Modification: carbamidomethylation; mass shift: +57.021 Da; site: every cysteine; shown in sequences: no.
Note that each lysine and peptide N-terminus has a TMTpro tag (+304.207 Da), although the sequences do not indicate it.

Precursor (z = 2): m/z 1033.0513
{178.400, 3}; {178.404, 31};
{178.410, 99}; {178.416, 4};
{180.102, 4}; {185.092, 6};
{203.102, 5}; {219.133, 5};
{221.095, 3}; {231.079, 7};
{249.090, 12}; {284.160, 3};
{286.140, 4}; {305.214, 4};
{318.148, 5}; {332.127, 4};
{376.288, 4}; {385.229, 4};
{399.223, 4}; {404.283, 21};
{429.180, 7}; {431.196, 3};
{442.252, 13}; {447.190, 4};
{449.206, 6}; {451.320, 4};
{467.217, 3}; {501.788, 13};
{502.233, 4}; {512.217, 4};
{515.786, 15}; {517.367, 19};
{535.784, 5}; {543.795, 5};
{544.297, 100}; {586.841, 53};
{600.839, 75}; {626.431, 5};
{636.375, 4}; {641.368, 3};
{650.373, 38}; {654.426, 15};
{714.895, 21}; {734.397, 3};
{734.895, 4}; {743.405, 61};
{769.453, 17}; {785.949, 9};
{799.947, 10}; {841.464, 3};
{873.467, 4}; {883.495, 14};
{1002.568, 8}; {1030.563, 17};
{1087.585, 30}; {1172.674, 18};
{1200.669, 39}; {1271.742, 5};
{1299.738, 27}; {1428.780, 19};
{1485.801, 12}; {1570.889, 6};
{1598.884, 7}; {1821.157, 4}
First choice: VIHDNFGIVEGLM(+15.99)TTV (prob. 0.99)
Modifications: oxidation on M13 | Chemical formula: C86[13C]7H150N20[15N]2O28S | Calculated mass: 2064.0886 Da | Share of listed intensity explained: 59% | Cleavages seen: 14 of 15 | Protein: Glyceraldehyde-3-phosphate dehydrogenase (GAPDH, P04406) | Position in protein: 163-178 | Species: Homo sapiens | Neutral mass: 2064.088 Da | Termini: one end was not made by the enzyme
Peak annotations: 219.133 y2 +TV, 467.217 y4 +M(+15.99)T, 404.283 b1 +V, 517.367 b2 +I, 654.426 b3 +H, 769.453 b4 +D, 883.495 b5 +N, 1030.563 b6 +F, 1087.585 b7 +G, 1200.669 b8 +I, 600.839 b8^2, 1299.738 b9 +V, 650.373 b9^2, 1428.780 b10 +E, 714.895 b10^2, 1485.801 b11 +G, 743.405 b11^2, 1598.884 b12 +L, 799.947 b12^2, 873.467 b13^2 +M(+15.99), 449.206 y4-H2O, 641.368 b9-H2O^2, 734.397 b11-H2O^2, 734.895 b11-NH3^2, 376.288 a1, 626.431 a3, 1002.568 a6, 1172.674 a8, 1271.742 a9, 1570.889 a12, 185.092 internal TT-H2O, 203.102 internal TT, 221.095 internal M(+15.99)T-CO, 231.079 internal M(+15.99)T-H2O, 249.090 internal M(+15.99)T, 286.140 internal VEG, 318.148 internal GLM(+15.99), 399.223 internal GIVE, 447.190 internal EGLM(+15.99), 305.214 tag ion

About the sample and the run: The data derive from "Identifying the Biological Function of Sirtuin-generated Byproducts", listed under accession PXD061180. The sample was sourced from Homo sapiens. Cleavage enzyme: trypsin. Acquisition details: instrument Orbitrap Fusion Lumos, fragmentation HCD.